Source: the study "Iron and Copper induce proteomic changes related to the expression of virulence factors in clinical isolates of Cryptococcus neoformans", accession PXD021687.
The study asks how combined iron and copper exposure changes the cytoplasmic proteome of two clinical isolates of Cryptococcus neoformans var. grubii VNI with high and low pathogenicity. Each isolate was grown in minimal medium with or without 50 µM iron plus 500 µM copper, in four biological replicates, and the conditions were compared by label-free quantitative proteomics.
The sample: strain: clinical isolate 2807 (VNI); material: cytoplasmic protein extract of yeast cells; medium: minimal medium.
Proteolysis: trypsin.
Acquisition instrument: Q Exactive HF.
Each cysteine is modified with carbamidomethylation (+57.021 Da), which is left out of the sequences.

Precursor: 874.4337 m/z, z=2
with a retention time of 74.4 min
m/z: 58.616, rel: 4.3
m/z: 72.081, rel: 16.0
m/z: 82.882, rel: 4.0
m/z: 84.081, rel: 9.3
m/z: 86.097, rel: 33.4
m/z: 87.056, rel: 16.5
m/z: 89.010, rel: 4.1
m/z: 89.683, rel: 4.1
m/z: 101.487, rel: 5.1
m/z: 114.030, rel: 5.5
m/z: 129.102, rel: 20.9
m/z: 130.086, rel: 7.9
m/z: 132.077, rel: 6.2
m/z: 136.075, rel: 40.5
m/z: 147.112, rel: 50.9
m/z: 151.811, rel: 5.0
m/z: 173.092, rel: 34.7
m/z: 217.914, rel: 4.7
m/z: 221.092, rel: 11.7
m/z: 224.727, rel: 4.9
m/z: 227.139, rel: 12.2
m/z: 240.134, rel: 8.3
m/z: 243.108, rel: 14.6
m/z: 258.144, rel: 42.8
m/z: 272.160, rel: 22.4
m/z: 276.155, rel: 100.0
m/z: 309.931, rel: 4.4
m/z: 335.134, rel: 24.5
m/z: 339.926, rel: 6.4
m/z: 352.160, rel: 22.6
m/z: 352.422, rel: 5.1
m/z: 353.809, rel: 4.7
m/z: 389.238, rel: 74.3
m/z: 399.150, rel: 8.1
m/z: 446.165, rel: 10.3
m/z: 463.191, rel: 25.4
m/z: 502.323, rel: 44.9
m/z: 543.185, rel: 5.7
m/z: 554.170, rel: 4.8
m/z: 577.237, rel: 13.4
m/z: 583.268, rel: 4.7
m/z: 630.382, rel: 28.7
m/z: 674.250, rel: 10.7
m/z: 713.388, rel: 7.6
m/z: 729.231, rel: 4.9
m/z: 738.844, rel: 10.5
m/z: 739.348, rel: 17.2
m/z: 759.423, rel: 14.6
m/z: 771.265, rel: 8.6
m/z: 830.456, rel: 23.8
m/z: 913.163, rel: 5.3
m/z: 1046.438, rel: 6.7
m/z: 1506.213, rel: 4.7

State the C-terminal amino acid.
Residue: lysine (K).

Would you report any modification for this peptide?
No, none to report.

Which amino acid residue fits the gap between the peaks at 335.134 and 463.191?
A residue mass of 128.059, that of glutamine (Q), matches the observed gap of 128.057.

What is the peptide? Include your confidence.
YGNQNNNIAEQLIEK, 99%

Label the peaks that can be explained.
imm K-NH3 = 84.08, imm L/I = 86.10, imm N = 87.06, y1-H2O = 129.10, y1-NH3 = 130.09, imm Y = 136.08, y1 = 147.11, b2 = 221.09, int. NQ = 243.11, y2-H2O = 258.14, y2 = 276.16, b3 = 335.13, y3 = 389.24, b4-NH3 = 446.17, b4 = 463.19, y4 = 502.32, b5 = 577.24, y5 = 630.38, b6-NH3 = 674.25, y6 = 759.42, y7 = 830.46

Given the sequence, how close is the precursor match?
Theory gives m/z 874.4341; the error is then -0.5 ppm.

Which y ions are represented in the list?
y1, y2, y3, y4, y5, y6 and y7.